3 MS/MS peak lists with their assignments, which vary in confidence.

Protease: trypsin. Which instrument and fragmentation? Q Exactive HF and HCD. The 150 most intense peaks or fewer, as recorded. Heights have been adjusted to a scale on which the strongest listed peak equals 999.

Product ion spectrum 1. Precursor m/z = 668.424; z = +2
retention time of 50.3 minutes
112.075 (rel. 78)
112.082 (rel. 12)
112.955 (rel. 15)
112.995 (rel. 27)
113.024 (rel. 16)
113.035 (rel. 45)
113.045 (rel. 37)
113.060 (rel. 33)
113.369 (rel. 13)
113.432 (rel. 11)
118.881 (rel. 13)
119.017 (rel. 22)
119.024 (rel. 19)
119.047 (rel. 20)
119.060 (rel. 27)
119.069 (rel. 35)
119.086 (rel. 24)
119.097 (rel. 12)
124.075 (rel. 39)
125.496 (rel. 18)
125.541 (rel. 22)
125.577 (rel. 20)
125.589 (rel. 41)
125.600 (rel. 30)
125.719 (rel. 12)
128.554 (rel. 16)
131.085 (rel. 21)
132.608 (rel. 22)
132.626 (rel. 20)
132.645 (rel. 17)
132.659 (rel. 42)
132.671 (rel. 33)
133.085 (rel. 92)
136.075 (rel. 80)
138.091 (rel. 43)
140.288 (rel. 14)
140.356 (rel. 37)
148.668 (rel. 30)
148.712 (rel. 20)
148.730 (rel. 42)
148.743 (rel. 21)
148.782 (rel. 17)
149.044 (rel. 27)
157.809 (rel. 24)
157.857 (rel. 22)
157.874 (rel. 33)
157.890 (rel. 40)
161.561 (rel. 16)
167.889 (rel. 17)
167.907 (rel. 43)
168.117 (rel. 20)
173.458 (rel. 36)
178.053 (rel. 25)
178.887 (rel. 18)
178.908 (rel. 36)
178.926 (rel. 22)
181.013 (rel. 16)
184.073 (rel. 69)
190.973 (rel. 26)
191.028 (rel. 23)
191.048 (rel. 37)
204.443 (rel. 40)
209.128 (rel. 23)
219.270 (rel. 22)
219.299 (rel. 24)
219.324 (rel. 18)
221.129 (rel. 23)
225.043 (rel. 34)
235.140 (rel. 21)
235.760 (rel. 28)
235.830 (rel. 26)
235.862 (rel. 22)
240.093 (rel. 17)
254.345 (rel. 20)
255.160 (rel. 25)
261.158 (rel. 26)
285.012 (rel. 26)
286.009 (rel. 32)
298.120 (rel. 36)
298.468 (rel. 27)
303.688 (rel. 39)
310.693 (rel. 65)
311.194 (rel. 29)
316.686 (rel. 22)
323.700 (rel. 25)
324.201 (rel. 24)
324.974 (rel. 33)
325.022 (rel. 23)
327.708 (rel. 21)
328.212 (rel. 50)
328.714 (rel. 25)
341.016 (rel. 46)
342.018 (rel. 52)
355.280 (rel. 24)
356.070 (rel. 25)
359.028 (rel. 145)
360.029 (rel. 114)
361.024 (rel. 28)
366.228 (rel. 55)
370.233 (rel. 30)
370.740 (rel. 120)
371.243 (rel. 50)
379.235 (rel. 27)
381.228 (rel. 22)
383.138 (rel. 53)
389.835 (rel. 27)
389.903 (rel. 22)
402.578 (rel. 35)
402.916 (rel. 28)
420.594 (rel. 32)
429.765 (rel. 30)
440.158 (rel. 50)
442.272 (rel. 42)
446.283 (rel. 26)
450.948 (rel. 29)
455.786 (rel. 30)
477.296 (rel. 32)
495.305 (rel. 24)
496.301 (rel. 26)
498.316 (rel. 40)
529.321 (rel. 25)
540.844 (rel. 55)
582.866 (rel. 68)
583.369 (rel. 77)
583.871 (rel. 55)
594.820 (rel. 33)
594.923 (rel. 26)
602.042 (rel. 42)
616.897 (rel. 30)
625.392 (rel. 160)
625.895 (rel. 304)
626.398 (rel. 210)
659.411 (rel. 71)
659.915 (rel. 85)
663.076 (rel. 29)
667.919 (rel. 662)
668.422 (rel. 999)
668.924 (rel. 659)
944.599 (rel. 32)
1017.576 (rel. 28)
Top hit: unknown

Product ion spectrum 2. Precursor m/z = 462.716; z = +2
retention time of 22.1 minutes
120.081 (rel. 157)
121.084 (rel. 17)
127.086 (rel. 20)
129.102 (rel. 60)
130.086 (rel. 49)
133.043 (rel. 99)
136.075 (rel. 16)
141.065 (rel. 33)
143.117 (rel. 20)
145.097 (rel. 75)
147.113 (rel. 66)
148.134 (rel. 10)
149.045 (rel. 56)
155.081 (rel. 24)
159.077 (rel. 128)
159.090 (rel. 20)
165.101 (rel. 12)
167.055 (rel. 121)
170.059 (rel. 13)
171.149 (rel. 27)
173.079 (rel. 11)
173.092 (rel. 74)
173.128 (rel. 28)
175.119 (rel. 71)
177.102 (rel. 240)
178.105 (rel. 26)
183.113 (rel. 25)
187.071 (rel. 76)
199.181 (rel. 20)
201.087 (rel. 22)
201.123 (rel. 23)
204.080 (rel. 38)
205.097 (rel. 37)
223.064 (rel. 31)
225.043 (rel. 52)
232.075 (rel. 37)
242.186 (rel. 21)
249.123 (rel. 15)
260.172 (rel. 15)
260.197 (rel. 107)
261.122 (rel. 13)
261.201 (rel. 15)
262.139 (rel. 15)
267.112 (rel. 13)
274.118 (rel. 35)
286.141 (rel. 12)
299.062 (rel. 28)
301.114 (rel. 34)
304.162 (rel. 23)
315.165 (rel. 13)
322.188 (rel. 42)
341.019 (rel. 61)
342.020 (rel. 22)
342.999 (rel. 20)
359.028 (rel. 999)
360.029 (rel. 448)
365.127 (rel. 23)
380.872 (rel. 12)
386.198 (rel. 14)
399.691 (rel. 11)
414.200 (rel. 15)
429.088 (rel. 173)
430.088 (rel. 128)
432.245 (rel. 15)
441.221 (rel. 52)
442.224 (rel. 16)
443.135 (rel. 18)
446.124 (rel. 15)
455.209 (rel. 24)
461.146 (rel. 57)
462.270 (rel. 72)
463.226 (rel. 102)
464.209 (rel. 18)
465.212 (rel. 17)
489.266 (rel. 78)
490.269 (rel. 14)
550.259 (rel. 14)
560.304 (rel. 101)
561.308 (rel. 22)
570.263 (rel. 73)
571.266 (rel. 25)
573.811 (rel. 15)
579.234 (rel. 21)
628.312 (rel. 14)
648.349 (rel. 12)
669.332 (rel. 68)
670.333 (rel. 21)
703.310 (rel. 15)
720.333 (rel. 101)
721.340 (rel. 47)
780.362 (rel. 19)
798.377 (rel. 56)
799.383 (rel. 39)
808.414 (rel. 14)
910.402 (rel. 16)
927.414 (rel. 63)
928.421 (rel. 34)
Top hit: GFC[+57.0215]AGGDIK
Probability: 0.95
Lower-ranked matches: none found
Peak labels: 120.081 = imm(F); 121.084 = imm(F) M+1; 129.102 = y1-H2O; 130.086 = y1-NH3; 133.043 = imm(C(cam)); 147.113 = y1; 177.102 = a2; 178.105 = a2 M+1; 205.097 = b2; 242.186 = y2-H2O; 260.197 = y2; 261.201 = y2 M+1; 286.141 = internal GDI; 301.114 = internal AGGD; 365.127 = b3; 432.245 = y4; 489.266 = y5; 490.269 = y5 M+1; 560.304 = y6; 561.308 = y6 M+1; 703.310 = y7-NH3; 720.333 = y7; 721.340 = y7 M+1

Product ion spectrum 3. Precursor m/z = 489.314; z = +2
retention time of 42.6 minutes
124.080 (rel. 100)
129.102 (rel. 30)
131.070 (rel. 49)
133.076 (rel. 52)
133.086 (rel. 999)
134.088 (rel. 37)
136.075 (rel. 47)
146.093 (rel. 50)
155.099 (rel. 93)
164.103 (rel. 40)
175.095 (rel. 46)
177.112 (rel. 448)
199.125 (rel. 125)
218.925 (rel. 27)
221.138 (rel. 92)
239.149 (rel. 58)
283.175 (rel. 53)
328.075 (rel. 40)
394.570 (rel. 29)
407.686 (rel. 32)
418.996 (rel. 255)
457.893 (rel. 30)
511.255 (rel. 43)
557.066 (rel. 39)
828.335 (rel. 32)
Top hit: unknown